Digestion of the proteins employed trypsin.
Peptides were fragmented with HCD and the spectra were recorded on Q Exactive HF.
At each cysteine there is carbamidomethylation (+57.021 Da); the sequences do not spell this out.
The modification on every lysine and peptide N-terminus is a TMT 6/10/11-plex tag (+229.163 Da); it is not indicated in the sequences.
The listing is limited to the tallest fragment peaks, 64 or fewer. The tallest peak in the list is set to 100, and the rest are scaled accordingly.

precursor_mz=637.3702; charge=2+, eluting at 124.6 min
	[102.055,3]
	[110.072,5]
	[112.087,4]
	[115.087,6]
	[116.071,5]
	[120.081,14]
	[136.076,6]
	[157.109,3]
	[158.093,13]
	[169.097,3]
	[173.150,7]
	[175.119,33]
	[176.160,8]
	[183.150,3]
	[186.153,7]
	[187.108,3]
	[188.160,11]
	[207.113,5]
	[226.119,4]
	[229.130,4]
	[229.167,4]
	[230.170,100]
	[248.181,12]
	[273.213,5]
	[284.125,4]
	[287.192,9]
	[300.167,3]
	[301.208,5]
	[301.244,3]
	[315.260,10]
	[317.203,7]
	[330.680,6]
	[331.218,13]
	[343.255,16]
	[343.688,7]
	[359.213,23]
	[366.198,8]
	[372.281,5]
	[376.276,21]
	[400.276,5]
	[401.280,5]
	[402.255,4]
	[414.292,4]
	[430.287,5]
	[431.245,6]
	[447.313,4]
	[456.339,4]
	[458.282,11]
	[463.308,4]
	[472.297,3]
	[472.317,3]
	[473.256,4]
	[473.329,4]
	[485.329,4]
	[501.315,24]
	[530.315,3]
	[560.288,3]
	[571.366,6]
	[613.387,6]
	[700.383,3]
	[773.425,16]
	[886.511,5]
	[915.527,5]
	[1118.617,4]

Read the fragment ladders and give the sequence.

The precursor ion (m/z 637.3702, charge 2+) has a neutral mass of 1272.726 Da.

y fragments, read from the C-terminus, starting with one water and one proton (19.018):
y1 175.119: +156.101 = R
y? 501.315: +326.196 = a gap that this step does not resolve
y? 915.527: +414.212 = a gap that this step does not resolve
Remaining mass between the last y ion and MH+: 358.21 = E with the terminal +229.16

For the b series, read from the N-terminus and start from a proton (1.007):
b1 359.213: +358.206 = E with the terminal +229.16
b2 458.282: +99.069 = V
b3 571.366: +113.084 = L/I
b5 773.425: +202.059 = a gap consistent with A + M, or D + S
b6 886.511: +113.086 = L/I

Across the two ladders, b 886.511 to the complement of y 175.119: 213.11 = a gap consistent with G + R, or N + V

From these steps alone: EVL[202.059 Da]L[213.11 Da]R. Mass does not tell L from I, so L stands for either.

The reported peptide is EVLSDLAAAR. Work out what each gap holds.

SD accounts for the 202.059 gap (calc. 202.059).
AAA accounts for the 213.11 gap (calc. 213.111).
Its calculated mass is 1272.724 Da, and the precursor gives 1272.726.

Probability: 99%
Peak identities:
m/z 230.170: intact tag
m/z 175.119: y1
m/z 501.315: y5
m/z 359.213: b1
m/z 773.425: b5
m/z 331.218: a1
m/z 158.093: y1-17
m/z 458.282: b2
m/z 571.366: b3
m/z 430.287: a2
m/z 886.511: b6
m/z 915.527: y9
m/z 112.087: imm(R-17)
m/z 229.130: y2-17
m/z 300.167: y3-17
m/z 157.109: y1-18
m/z 102.055: imm(E)